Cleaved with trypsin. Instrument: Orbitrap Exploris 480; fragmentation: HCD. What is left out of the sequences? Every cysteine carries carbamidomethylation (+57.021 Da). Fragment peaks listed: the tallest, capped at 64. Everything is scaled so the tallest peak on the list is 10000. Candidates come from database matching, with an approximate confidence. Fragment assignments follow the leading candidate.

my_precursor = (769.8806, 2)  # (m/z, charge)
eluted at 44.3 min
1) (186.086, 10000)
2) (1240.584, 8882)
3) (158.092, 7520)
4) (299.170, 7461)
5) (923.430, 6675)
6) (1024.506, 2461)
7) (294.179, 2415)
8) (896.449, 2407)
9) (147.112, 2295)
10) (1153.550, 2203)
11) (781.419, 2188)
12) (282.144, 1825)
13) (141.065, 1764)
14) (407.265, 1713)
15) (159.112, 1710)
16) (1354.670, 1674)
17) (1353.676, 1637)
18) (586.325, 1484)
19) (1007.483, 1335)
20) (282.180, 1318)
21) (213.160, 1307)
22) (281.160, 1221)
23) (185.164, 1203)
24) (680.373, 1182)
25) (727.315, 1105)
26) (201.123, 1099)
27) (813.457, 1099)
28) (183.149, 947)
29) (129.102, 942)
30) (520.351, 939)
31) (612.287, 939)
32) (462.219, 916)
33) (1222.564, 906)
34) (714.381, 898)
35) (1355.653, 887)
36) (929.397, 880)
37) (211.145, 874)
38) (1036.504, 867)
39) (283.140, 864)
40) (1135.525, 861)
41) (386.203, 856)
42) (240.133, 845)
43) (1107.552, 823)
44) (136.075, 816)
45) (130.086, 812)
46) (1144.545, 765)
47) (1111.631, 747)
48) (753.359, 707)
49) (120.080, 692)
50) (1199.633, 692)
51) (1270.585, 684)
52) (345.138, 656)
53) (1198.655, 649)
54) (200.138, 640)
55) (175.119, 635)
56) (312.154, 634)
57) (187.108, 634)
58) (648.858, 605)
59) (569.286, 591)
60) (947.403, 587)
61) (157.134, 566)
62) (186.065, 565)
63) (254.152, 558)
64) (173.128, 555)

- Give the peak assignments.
  147.112 is y1+ | 294.179 is y2+ | 407.265 is y3+ | 520.351 is y4+ | 680.373 is y5+ | 781.419 is y6+ | 896.449 is y7+ | 1024.506 is y8+ | 1153.550 is y9+ | 1240.584 is y10+ | 1353.676 is y11+ | 186.086 is b2+ | 299.170 is b3+ | 386.203 is b4+ | 129.102 is y1-H2O+ | 130.086 is y1-NH3+ | 1007.483 is y8-NH3+ | 1135.525 is y9-H2O+ | 1222.564 is y10-H2O+ | 612.287 is y10-NH3++ | 281.160 is b3-H2O+ | 282.144 is b3-NH3+ | 158.092 is a2+ | 173.128 is int LS-CO | 201.123 is int LS | 345.138 is int SEQ | 120.080 is imm(F) | 1354.670 is y11+ M+1

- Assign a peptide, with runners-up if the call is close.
  NALSEQDTCLLFK, probability 99%

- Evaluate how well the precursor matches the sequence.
  Calc. m/z 769.8796, error +1.3 ppm.

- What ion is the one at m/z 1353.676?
  The ion y11+ accounts for m/z 1353.676: the last 11 residues (LSEQDTCLLFK), charge 1+.

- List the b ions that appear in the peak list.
  b2, b3 and b4.

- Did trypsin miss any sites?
  Zero.